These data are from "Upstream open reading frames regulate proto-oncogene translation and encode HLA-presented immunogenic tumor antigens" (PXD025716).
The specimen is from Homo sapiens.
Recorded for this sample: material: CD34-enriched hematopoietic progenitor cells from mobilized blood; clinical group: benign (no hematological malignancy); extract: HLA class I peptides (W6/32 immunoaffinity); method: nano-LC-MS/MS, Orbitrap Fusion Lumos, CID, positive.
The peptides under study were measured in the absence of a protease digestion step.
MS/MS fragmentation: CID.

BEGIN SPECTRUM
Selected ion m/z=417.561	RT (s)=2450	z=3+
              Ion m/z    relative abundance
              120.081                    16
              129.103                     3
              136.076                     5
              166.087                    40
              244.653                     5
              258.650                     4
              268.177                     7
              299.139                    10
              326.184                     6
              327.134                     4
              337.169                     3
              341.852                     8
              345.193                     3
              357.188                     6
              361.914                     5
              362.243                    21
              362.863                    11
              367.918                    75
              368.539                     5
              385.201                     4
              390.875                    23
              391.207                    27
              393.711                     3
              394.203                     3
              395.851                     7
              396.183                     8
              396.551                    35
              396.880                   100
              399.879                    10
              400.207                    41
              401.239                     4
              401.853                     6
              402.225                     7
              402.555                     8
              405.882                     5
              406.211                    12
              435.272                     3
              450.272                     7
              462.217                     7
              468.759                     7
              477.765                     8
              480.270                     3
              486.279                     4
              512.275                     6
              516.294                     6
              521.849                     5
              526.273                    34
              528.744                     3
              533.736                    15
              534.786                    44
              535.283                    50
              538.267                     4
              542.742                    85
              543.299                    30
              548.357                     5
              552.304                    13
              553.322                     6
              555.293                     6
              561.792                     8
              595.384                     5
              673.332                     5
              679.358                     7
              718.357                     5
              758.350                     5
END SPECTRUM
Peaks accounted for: 166.087: y1, 555.293: y4, 718.357: y5, 561.792: y8(2+), 486.279: b7(2+), 543.299: b8(2+), 538.267: y4-17, 268.177: b2-17, 516.294: b4-17, 258.650: b4-17(2+), 679.358: b5-17, 477.765: b7-17(2+), 534.786: b8-17(2+), 120.081: imm. F, 136.076: imm. Y, 535.283: b8-17(2+) M+1
Assignment: KRFTYKFNF (secure)
Elemental formula: C62H87N15O13; Intensity explained: 26%; Observed mass: 1249.661 Da